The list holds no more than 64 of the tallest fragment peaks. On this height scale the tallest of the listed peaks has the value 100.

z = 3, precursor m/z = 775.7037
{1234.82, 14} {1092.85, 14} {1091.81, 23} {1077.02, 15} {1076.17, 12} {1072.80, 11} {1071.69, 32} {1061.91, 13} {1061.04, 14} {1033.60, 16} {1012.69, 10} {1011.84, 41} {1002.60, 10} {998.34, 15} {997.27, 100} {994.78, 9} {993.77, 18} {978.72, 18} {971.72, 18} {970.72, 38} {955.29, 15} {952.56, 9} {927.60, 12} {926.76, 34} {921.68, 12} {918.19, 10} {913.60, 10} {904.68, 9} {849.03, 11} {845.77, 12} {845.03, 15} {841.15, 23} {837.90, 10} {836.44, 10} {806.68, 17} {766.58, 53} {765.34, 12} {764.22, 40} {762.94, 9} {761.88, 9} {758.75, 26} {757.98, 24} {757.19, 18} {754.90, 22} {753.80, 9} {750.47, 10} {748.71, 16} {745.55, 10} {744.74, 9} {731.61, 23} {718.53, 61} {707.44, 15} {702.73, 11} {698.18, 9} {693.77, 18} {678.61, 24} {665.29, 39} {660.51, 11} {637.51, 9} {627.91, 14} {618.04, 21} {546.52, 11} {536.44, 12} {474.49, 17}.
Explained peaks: y4 at 474.49, y5 at 637.51, y6 at 766.58, y7 at 913.60, y8 at 970.72, y9 at 1071.69, y10 at 1234.82, y10^2 at 618.04, y19^3 at 718.53, b9 at 921.68, b10 at 978.72, b11 at 1091.81, b11^2 at 546.52, b13^2 at 678.61, b16^2 at 845.03, b17^2 at 926.76, b18^2 at 955.29, b19^2 at 1011.84, b20^2 at 1076.17, b14-H2O^2 at 698.18, y8 isotope at 971.72, y9 isotope at 1072.80, b11 isotope at 1092.85
Sequences that fit:
1. DGLHWGAIAGLYTGM[Oxidation]EYGIER (confidence 99%)
Modified residues: oxidation on M15; Elemental formula: C104H153N27O32S; Precursor mass error: -0.1 ppm; Matched intensity: 42%; Protein match: Uncharacterized protein (SELMODRAFT_141946, D8QWX3); Position in protein: 73-93; Protein's organism: Selaginella moellendorffii

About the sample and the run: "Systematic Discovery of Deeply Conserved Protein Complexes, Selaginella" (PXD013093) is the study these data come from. Sample origin: Selaginella moellendorffii. Experimental condition: run type: fraction series; material: green tissue; extract: native protein extract, size exclusion chromatography; fraction: SEC fraction 05. Protein digestion was performed with trypsin. Measurements were performed with Orbitrap Fusion Lumos as the instrument. The fragment scans are low resolution (about ±0.5 m/z).